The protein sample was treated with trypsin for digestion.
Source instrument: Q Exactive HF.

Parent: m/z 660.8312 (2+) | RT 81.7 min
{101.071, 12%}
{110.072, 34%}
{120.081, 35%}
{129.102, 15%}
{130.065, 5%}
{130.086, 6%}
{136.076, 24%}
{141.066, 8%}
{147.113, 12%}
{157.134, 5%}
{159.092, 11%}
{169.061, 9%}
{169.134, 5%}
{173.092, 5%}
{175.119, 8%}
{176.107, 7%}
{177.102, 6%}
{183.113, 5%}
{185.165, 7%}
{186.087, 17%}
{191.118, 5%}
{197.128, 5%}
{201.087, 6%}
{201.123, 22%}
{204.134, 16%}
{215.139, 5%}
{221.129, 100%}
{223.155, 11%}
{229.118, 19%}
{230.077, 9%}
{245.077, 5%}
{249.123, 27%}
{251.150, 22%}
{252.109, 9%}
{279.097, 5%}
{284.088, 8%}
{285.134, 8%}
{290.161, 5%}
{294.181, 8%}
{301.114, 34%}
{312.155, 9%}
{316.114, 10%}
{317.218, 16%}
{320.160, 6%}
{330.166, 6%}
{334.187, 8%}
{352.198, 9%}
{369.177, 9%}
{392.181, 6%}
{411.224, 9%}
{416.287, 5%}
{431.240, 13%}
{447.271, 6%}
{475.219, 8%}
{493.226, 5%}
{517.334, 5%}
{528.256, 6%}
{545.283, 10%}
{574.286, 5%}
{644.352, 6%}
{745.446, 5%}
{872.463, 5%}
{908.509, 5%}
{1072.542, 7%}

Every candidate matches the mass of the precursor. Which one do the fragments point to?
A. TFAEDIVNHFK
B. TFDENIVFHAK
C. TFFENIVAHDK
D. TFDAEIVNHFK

It is A, TFAEDIVNHFK.

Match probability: 99%
What each peak is:
110.072: imm. H
120.081: imm. F
129.102: y1-H2O
130.086: y1-NH3
147.113: y1
221.129: a2
249.123: b2
294.181: y2
316.114: internal AED
320.160: b3
431.240: y3
528.256: y4-NH3
545.283: y4
644.352: y5
872.463: y7
1072.542: y9